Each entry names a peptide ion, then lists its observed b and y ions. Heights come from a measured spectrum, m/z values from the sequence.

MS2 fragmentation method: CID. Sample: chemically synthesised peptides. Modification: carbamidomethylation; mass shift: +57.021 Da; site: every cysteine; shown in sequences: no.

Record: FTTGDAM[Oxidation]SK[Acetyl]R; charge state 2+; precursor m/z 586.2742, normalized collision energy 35
1024.473	3 (y9+)
997.430	6 (b9+)
923.425	57 (y8+)
827.324	2 (b8+)
822.377	39 (y7+)
765.356	18 (y6+)
740.292	7 (b7+)
650.329	31 (y5+)
593.257	1 (b6+)
579.292	21 (y4+)
522.219	23 (b5+)
512.740	27 (y9++)
499.218	6 (b9++)
462.216	100 (y8++)
432.257	26 (y3+)
411.692	3 (y7++)
407.193	3 (b4+)
383.182	6 (y6++)
350.171	2 (b3+)
345.224	9 (y2+)
249.123	9 (b2+)
175.119	6 (y1+)

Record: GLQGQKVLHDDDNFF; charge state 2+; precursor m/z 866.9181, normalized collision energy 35
1434.665	5 (y12+)
1420.682	1 (b13+)
1306.639	9 (b12+)
1249.585	4 (y10+)
1191.612	7 (b11+)
1121.490	5 (y9+)
1076.585	9 (b10+)
1022.421	11 (y8+)
961.558	19 (b9+)
909.337	24 (y7+)
824.499	21 (b8+)
784.379	100 (b14++)
781.865	5 (y13++)
772.278	5 (y6+)
717.836	4 (y12++)
711.415	38 (b7+)
710.844	18 (b13++)
657.251	2 (y5+)
653.823	7 (b12++)
612.346	4 (b6+)
596.309	7 (b11++)
538.796	2 (b10++)
484.251	3 (b5+)
481.283	1 (b9++)
427.198	2 (y3+)
313.155	2 (y2+)
299.171	1 (b3+)

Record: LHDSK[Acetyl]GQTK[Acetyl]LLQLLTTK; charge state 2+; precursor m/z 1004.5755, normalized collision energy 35
1862.038	8 (b16+)
1760.990	12 (b15+)
1758.001	56 (y15+)
1659.943	37 (b14+)
1642.974	36 (y14+)
1555.942	38 (y13+)
1546.859	32 (b13+)
1433.775	24 (b12+)
1385.836	100 (y12+)
1328.815	24 (y11+)
1305.716	47 (b11+)
1200.756	41 (y10+)
1192.632	54 (b10+)
1099.708	37 (y9+)
1079.548	29 (b9+)
948.033	45 (y16++)
931.523	35 (b16++)
929.603	54 (y8+)
909.442	25 (b8+)
880.999	40 (b15++)
879.504	10 (y15++)
830.475	6 (b14++)
821.991	12 (y14++)
816.519	38 (y7+)
808.395	30 (b7+)
778.475	12 (y13++)
773.933	3 (b13++)
717.391	12 (b12++)
703.435	32 (y6+)
693.422	8 (y12++)
680.336	14 (b6+)
653.362	3 (b11++)
623.315	25 (b5+)
600.882	5 (y10++)
596.820	6 (b10++)
575.376	36 (y5+)
462.292	14 (y4+)
455.225	3 (b8++)
453.209	5 (b4+)
366.177	14 (b3+)
349.208	18 (y3+)

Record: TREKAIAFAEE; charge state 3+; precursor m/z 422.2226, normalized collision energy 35
559.304	100 (b10++)
495.209	23 (y4+)
459.264	10 (b8++)
385.730	4 (b7++)
350.211	2 (b6++)
348.140	1 (y3+)
277.103	1 (y2+)
258.156	2 (b2+)
148.060	11 (y1+)
129.582	3 (b2++)

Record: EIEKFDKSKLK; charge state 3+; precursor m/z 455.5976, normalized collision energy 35
618.372	75 (y10++)
609.840	100 (b10++)
561.830	100 (y9++)
553.298	50 (b9++)
497.308	50 (y8++)
433.261	50 (y7++)
302.213	50 (y5++)

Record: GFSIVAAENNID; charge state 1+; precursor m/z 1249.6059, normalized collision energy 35
1116.568	100 (b11+)
1045.516	5 (y10+)
1003.484	19 (b10+)
958.484	4 (y9+)
889.441	6 (b9+)
845.400	7 (y8+)
775.398	8 (b8+)
746.332	14 (y7+)
675.294	8 (y6+)
646.356	5 (b7+)
604.257	1 (y5+)
575.319	2 (b6+)

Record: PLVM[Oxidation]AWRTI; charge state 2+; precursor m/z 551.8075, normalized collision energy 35
1005.555	14 (y8+)
971.513	3 (b8+)
892.471	100 (y7+)
870.465	10 (b7+)
793.403	84 (y6+)
714.364	13 (b6+)
646.367	68 (y5+)
575.330	54 (y4+)
528.285	31 (b5+)
503.281	5 (y8++)
486.260	68 (b8++)
457.248	22 (b4+)
446.739	25 (y7++)
435.736	38 (b7++)
397.205	5 (y6++)
389.251	38 (y3+)
310.213	26 (b3+)
233.150	12 (y2+)
211.144	58 (b2+)

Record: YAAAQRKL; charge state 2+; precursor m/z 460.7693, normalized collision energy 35
789.437	2 (b7+)
757.468	7 (y7+)
686.431	66 (y6+)
661.342	5 (b6+)
615.394	37 (y5+)
544.357	25 (y4+)
416.298	9 (y3+)
395.222	14 (b7++)
379.238	43 (y7++)
377.182	4 (b4+)
343.719	100 (y6++)
308.200	5 (y5++)
306.145	20 (b3+)
260.197	2 (y2+)
235.108	43 (b2+)